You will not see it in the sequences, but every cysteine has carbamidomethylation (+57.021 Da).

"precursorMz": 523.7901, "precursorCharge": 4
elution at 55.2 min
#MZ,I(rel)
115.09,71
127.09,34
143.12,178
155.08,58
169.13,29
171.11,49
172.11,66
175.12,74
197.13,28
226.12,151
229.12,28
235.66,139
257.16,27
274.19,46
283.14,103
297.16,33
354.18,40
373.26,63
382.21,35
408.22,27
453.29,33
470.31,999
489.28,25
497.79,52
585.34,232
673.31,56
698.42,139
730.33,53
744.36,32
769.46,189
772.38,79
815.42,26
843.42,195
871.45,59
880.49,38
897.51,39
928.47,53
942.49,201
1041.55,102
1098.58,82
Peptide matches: {"AVGMHSFLVVGPQALDPVVR": "firm, 99%"}
Calculated mass: 2091.1299 Da; Precursor error: +0.7 ppm; Share of listed intensity explained: 88%; Bond coverage: 14 of 19; Source protein: Haloacid dehalogenase-like hydrolase domain-containing protein 3 (HDHD3, Q9BSH5); Protein positions: 203-222
Labelled peaks: y1 (175.12) | y2 (274.19) | y3 (373.26) | y4 (470.31) | y4 2+ (235.66) | y5 (585.34) | y6 (698.42) | y7 (769.46) | y8 (897.51) | y9 2+ (497.79) | b2 (171.11) | b7 (730.33) | b8 (843.42) | b9 (942.49) | b10 (1041.55) | b11 (1098.58) | y2-NH3 (257.16) | y8-NH3 (880.49) | y9-NH3 2+ (489.28) | a2 (143.12) | a8 (815.42) | internal-GP-CO (127.09) | internal-GP (155.08) | internal-PV-CO (169.13) | internal-PV (197.13) | internal-PQ (226.12) | internal-LD (229.12) | internal-GPQ (283.14) | internal-PQA (297.16) | internal-GPQA (354.18) | internal-VGPQ (382.21)

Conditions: Sample from Homo sapiens. The proteins underwent trypsin digestion. Fragmentation was carried out by HCD.